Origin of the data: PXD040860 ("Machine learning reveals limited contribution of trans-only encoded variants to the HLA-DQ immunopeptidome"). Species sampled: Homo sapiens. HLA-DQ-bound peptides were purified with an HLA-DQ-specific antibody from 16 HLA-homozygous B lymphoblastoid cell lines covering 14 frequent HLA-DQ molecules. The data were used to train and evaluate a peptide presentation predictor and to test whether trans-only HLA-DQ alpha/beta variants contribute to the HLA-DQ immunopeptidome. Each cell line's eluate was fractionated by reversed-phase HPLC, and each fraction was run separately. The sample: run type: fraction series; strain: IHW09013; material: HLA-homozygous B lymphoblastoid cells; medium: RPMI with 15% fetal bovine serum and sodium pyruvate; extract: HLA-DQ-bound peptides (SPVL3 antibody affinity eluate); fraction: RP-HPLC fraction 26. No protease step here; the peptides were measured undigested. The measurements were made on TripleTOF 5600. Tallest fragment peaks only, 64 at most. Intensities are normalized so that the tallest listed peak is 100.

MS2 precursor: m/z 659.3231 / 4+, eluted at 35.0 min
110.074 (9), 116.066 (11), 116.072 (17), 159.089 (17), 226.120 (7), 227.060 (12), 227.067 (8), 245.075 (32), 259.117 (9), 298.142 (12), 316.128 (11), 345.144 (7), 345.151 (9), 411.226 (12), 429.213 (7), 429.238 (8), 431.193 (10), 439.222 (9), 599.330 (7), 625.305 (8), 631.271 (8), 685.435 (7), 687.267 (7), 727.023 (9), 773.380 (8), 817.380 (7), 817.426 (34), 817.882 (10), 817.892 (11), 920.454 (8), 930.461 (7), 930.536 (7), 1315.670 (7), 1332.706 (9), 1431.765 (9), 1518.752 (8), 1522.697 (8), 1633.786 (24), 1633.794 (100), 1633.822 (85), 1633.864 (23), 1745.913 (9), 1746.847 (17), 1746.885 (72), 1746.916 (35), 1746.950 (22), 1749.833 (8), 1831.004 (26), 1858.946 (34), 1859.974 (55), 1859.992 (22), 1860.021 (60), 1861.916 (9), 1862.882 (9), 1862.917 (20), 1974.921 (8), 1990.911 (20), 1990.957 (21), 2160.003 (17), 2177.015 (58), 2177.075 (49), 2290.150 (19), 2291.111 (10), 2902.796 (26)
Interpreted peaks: 345.144: y3, 773.380: y7, 920.454: y8, 1522.697: y13, 1749.833: y15, 1862.917: y16, 2291.111: y19, 245.075: b2, 625.305: b10 2+, 1861.916: b15, 2290.150: b19, 1974.921: y17-NH3, 2160.003: y18-H2O, 227.067: b2-H2O, 439.222: b4-H2O, 110.074: Imm-H, 159.089: Imm-W
Possible identities:
- EDVIWELLNHAQEHFGKDKPDN (confidence 0.90)
PTMs: none; Elemental formula: C117H172N32O38; Theoretical neutral mass: 2633.2510 Da; Matched intensity: 16%; Protein: Serotransferrin (TF, Q29443); Taxon: Bos taurus